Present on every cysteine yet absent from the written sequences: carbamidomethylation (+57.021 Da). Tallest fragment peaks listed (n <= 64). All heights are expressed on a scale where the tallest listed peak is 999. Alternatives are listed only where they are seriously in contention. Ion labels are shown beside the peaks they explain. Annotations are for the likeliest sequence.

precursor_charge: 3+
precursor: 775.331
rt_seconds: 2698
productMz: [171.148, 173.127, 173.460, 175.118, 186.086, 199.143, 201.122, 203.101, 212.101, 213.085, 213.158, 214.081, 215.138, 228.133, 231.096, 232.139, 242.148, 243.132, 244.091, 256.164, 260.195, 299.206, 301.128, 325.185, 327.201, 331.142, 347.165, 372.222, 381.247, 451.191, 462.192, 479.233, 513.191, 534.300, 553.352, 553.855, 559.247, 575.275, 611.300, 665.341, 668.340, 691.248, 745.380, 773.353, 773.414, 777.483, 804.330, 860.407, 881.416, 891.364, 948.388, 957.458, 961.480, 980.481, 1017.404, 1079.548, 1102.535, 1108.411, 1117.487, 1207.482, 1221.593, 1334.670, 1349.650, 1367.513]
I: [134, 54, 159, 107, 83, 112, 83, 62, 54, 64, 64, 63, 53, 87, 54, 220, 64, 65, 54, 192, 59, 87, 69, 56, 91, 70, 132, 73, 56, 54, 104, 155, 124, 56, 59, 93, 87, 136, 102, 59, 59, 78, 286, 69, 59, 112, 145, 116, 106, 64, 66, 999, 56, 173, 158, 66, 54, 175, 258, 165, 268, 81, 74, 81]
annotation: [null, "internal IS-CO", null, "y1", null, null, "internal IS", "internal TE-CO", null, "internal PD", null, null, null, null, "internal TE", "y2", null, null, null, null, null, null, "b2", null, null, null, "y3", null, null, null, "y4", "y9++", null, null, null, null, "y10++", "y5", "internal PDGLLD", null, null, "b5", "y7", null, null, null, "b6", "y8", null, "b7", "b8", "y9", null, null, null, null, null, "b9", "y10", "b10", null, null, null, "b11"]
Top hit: YHTECISGCVCPDGLLDDGR
Posterior probability: 0.99
Modified residues: only the fixed ones
Calculated monoisotopic mass: 2322.9668 Da
Backbone bonds with an ion: 15 of 19
Observed mass: 2322.971 Da

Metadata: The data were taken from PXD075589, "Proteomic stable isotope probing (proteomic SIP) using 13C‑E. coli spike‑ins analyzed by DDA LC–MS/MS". Cleaved with trypsin. The spectra come from Orbitrap Fusion, and fragmentation was by HCD.